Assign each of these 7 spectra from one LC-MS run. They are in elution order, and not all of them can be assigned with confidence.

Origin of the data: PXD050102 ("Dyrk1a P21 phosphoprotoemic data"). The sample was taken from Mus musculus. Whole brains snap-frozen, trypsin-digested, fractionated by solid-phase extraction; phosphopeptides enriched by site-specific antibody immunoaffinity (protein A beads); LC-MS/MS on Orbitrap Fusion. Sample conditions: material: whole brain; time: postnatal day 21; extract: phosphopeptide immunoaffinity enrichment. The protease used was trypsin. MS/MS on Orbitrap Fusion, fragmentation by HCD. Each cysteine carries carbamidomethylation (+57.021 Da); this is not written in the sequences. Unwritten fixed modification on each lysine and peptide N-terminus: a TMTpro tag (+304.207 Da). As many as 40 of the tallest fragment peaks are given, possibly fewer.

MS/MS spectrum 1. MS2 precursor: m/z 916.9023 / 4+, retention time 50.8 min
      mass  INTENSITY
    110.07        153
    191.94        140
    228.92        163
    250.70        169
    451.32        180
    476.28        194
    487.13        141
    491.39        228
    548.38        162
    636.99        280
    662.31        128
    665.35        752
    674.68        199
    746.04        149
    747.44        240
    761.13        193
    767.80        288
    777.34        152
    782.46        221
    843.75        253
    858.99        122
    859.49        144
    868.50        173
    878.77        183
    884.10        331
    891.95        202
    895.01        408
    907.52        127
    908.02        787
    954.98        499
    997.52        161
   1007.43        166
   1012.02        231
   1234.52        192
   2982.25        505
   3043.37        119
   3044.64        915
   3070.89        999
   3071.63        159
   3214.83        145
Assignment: KREDEEEEEGS(+79.97)IVNGS(+79.97)TTEDEEQTR
Confidence: 50%
Alternatives: KREDEEEEEGS(+79.97)IVNGST(+79.97)TEDEEQTR (40%)
Fragment assignments (best match): 662.31 = y5, 777.34 = y6, 1007.43 = y8, 891.95 = b9++, 1234.52 = y11-H3PO4, 954.98 = b11-H3PO4++

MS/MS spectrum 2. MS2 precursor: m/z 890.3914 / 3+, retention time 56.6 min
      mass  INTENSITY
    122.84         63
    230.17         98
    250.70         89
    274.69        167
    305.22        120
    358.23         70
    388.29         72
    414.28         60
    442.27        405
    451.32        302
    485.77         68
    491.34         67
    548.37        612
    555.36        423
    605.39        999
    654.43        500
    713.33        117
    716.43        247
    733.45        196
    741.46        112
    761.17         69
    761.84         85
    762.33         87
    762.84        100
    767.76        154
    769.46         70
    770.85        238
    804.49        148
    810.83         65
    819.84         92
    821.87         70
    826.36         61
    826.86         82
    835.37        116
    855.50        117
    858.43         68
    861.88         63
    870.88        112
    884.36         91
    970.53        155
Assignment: HIVSNDSS(+79.97)DS(+79.97)DDEAQGPK
Confidence: 35%
Alternatives: HIVSNDS(+79.97)SDS(+79.97)DDEAQGPK (30%); HIVSNDS(+79.97)S(+79.97)DSDDEAQGPK (30%)
Fragment assignments (best match): 451.32 = y1, 548.37 = y2, 274.69 = y2++, 605.39 = y3, 733.45 = y4, 804.49 = y5, 442.27 = b1, 555.36 = b2, 654.43 = b3, 741.46 = b4, 855.50 = b5, 970.53 = b6, 485.77 = b6++, 716.43 = y4-NH3, 819.84 = b12-H3PO4++, 884.36 = b13-H3PO4++, 414.28 = a1, 305.22 = whole tag

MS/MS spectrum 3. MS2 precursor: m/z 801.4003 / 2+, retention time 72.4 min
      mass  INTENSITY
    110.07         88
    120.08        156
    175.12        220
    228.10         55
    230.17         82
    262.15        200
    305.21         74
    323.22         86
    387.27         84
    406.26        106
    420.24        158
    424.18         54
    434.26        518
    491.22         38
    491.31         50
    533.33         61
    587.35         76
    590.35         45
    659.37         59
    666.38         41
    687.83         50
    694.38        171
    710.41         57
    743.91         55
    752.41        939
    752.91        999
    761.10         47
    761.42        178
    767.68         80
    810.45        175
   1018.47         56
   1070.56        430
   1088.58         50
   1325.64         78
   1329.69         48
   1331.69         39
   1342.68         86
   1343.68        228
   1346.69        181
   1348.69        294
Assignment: EPYPGS(+79.97)AEVIR
Confidence: 99%
Alternatives: nothing close
Modifications: phosphorylation on S6; Precursor mass error: +2.4 ppm
Fragment assignments: 175.12 = y1, 387.27 = y3, 587.35 = y5, 434.26 = b1, 694.38 = b3, 810.45 = y8-H3PO4, 1070.56 = y10-H3PO4, 406.26 = a1, 666.38 = a3, 752.41 = precursor-H3PO4++, 305.21 = whole tag, 752.91 = precursor-H3PO4++ M+1

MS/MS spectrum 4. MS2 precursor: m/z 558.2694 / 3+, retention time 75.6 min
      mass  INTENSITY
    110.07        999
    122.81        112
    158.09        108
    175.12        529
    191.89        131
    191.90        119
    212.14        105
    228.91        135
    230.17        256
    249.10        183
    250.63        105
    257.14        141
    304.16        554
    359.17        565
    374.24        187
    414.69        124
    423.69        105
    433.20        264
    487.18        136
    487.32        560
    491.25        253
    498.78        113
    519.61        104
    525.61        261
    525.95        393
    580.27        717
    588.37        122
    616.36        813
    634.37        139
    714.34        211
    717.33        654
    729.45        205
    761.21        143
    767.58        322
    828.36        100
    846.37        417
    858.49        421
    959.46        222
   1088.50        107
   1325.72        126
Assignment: S(+79.97)IELEHFEER
Confidence: 99%
Alternatives: nothing close
Modifications: phosphorylation on S1; Precursor mass error: +2.0 ppm
Fragment assignments: 175.12 = y1, 304.16 = y2, 433.20 = y3, 580.27 = y4, 717.33 = y5, 359.17 = y5++, 846.37 = y6, 423.69 = y6++, 959.46 = y7, 1088.50 = y8, 714.34 = b3, 158.09 = y1-NH3, 828.36 = y6-H2O, 414.69 = y6-H2O++, 487.32 = b2-H3PO4, 616.36 = b3-H3PO4, 729.45 = b4-H3PO4, 858.49 = b5-H3PO4, 525.61 = precursor-H3PO4+++, 110.07 = Imm-H, 525.95 = precursor-H3PO4+++ M+1

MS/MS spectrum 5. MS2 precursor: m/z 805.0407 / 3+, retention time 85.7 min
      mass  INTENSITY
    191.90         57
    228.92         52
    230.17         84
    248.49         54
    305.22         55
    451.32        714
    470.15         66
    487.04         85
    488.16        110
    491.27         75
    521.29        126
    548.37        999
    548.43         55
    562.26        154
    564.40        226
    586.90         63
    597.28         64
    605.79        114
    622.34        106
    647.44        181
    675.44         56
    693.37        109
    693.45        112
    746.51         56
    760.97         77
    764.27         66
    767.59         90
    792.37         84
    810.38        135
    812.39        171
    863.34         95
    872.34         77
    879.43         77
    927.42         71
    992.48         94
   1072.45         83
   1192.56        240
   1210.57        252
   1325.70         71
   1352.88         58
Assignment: DS(+79.97)DTSISIPSVDHEELER
Confidence: 50%
Alternatives: DSDTSIS(+79.97)IPSVDHEELER (15%); DSDTS(+79.97)ISIPSVDHEELER (10%); DSDT(+79.97)SISIPSVDHEELER (10%)
Fragment assignments (best match): 812.39 = y6, 927.42 = y7, 1210.57 = y10, 605.79 = y10++, 1192.56 = y10-H2O, 597.28 = y10-NH3++, 792.37 = b5-H3PO4, 872.34 = b5-H2O, 992.48 = b7-H3PO4, 1072.45 = b7-H2O, 305.22 = whole tag

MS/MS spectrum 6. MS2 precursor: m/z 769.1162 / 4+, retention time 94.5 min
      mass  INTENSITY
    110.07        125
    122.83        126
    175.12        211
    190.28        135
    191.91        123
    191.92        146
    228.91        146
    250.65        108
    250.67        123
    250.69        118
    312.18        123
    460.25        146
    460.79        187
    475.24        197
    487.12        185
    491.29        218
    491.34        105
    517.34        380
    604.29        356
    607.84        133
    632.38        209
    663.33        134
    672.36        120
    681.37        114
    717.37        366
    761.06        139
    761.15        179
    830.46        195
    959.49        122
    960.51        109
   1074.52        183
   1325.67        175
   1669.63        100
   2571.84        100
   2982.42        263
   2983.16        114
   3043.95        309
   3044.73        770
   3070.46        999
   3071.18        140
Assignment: KNS(+79.97)ITEIS(+79.97)DNEDELLEYHR
Confidence: 75%
Alternatives: KNS(+79.97)IT(+79.97)EISDNEDELLEYHR (20%)
Fragment assignments (best match): 175.12 = y1, 312.18 = y2, 475.24 = y3, 604.29 = y4, 717.37 = y5, 830.46 = y6, 959.49 = y7, 1074.52 = y8, 681.37 = b6++, 460.79 = b3-H3PO4++, 517.34 = b4-H3PO4++, 607.84 = b5-H2O++, 632.38 = b6-H3PO4++, 672.36 = b6-H2O++, 110.07 = Imm-H

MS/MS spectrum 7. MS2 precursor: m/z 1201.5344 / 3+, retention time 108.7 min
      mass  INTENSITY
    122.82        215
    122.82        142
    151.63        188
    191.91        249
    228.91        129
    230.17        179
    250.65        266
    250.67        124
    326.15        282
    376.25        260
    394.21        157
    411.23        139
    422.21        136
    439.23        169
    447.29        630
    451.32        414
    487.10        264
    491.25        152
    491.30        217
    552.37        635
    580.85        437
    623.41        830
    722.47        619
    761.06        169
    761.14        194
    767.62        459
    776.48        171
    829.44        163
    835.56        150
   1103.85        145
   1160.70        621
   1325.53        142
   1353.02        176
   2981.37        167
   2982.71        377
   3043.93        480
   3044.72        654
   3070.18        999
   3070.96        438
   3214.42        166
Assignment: AAPSS(+79.97)EGDS(+79.97)CDGVEATDAEEPGGNIVATK
Confidence: 40%
Alternatives: AAPS(+79.97)SEGDS(+79.97)CDGVEATDAEEPGGNIVATK (30%); AAPSS(+79.97)EGDSCDGVEAT(+79.97)DAEEPGGNIVATK (10%); AAPS(+79.97)SEGDSCDGVEAT(+79.97)DAEEPGGNIVATK (5%); something unlisted (15%)
Fragment assignments (best match): 451.32 = y1, 552.37 = y2, 623.41 = y3, 722.47 = y4, 835.56 = y5, 1160.70 = y9, 580.85 = y9++, 376.25 = b1, 447.29 = b2, 829.44 = b6-H3PO4, 326.15 = internal PGGN, 439.23 = internal PGGNI